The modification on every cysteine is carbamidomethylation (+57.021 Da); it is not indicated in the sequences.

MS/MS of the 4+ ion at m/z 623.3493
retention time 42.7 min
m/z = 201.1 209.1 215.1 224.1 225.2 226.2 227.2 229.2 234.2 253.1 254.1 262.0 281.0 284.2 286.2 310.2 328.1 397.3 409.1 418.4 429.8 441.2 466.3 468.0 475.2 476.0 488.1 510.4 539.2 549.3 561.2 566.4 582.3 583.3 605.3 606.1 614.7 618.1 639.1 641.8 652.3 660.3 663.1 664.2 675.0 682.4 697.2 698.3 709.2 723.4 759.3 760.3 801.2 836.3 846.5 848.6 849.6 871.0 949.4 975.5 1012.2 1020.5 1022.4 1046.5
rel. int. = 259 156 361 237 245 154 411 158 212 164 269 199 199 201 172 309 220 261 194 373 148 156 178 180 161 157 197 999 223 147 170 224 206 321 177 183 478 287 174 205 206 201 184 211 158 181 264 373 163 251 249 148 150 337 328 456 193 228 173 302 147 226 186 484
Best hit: KIILTLLPSHDNLGDHAIAYASK
Chance of being right: 90%
Mods: none
Chemical formula: C113H184N30O33
Mass error: +1.6 ppm
Share of listed intensity explained: 16%
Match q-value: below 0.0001
From protein: Putative pyruvyl transferase EpsI (epsI, P71058)
Position in protein: 41-63
Organism: Bacillus subtilis
Order not fixed by the main ion series: K1-L6, P8-G14, D15-H16, A19-A21, S22-K23
Peak annotations: {"224.1": "b2-H2O", "225.2": "b2-NH3", "234.2": "y2", "539.2": "y5", "652.3": "y6", "682.4": "b6", "723.4": "y7", "848.6": "y16²⁺", "975.5": "y9", "1012.2": "y19²⁺ or b19²⁺"}

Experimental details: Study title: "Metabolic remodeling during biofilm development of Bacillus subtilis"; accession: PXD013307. The sample originates from Bacillus subtilis subsp. subtilis NCIB 3610 = ATCC 6051 = DSM 10. Conditions of this sample: strain: NCIB 3610; material: pellicle biofilm cells; time: 32 h. Digestion protease: trypsin. Precursor fragmentation: HCD. MS2 resolution: low (0.5 m/z tolerance).